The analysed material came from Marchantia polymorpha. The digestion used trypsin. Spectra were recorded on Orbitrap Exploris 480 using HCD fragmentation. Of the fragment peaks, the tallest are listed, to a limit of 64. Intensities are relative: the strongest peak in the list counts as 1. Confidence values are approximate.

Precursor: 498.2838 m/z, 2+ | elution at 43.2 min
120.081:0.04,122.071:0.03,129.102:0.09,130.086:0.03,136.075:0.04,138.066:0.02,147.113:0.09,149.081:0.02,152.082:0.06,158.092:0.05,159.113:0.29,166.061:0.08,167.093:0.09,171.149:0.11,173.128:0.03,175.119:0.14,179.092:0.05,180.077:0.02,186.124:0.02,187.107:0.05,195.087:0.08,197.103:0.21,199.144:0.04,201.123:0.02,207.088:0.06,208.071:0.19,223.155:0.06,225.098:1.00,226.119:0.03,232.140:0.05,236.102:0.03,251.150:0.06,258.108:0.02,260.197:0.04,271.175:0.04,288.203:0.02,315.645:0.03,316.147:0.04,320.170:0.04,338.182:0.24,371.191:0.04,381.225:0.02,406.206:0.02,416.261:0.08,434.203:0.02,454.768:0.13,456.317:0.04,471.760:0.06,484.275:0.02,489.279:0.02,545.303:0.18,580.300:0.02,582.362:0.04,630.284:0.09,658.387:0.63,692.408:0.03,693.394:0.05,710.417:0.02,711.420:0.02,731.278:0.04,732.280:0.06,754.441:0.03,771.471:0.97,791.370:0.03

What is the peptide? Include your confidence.
1. SHLLEQIR (0.99)

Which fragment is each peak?
175.119 is y1 | 288.203 is y2 | 416.261 is y3 | 545.303 is y4 | 658.387 is y5 | 771.471 is y6 | 454.768 is y7++ | 225.098 is b2 | 338.182 is b3 | 158.092 is y1-NH3 | 271.175 is y2-NH3 | 754.441 is y6-NH3 | 207.088 is b2-H2O | 320.170 is b3-H2O | 197.103 is a2 | 489.279 is p-H2O++ | 223.155 is internal HL-CO | 251.150 is internal HL | 258.108 is internal EQ | 371.191 is internal LEQ | 484.275 is internal LLEQ

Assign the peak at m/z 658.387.
mz=658.387; ion=y5; description=the last 5 residues (LEQIR), charge 1+

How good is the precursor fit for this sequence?
The theoretical m/z is 498.2853, which gives an error of -2.9 ppm.